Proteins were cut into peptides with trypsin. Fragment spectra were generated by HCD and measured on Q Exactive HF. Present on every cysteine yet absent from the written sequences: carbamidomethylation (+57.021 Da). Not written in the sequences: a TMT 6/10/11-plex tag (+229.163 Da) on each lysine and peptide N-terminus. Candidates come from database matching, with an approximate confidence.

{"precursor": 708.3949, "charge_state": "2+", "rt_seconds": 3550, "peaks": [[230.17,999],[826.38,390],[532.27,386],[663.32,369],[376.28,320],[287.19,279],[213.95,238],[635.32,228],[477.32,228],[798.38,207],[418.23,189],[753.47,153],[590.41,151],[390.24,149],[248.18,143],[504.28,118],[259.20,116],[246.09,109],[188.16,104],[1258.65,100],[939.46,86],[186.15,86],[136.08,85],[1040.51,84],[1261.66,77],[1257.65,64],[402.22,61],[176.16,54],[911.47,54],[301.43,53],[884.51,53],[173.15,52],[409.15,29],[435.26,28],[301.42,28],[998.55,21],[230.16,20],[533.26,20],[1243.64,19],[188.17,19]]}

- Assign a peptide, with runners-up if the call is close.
  GMNMYLTK - very strong, 99%

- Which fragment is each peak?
  tag ion = 230.17; b5+ = 826.38; b3+ = 532.27; b4+ = 663.32; y1+ = 376.28; b1+ = 287.19; a4+ = 635.32; y2+ = 477.32; a5+ = 798.38; b2+ = 418.23; y4+ = 753.47; y3+ = 590.41; a2+ = 390.24; a3+ = 504.28; a1+ = 259.20; int. MN = 246.09; b6+ = 939.46; imm Y = 136.08; b7+ = 1040.51; a6+ = 911.47; y5+ = 884.51; int. NMY = 409.15; y6+ = 998.55